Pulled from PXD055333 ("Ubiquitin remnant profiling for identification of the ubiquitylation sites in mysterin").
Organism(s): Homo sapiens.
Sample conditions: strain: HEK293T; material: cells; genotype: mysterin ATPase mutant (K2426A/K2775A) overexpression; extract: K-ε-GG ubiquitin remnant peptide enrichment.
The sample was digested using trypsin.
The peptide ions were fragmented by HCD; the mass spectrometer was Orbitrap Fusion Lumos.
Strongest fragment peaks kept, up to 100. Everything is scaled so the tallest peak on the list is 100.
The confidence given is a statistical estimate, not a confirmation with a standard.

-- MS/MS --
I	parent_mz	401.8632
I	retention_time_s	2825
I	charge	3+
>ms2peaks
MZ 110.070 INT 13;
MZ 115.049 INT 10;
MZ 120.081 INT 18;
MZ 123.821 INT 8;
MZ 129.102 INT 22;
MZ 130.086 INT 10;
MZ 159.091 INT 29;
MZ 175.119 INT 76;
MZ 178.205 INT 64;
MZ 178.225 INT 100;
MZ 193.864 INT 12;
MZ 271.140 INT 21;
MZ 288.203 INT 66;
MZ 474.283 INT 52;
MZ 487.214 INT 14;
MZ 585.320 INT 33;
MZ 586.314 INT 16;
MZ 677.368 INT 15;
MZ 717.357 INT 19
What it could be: {"DK(+114.04)EDQWIR": "99%"}
Modified residues: a diglycine remnant of ubiquitin on K2 | Chemical formula: C51H78N16O18 | Precursor mass error: -0.2 ppm | Bonds covered: 4 of 7 | Protein: Acireductone dioxygenase (ADI1, Q9BV57) | Measured neutral mass: 1202.568 Da | Order not shown by the fragments: D1-E3, D4-Q5
Matched peaks: y1 175.12; y2 288.20; y3 474.28; b3 487.21; y4-NH3 585.32; W immonium 159.09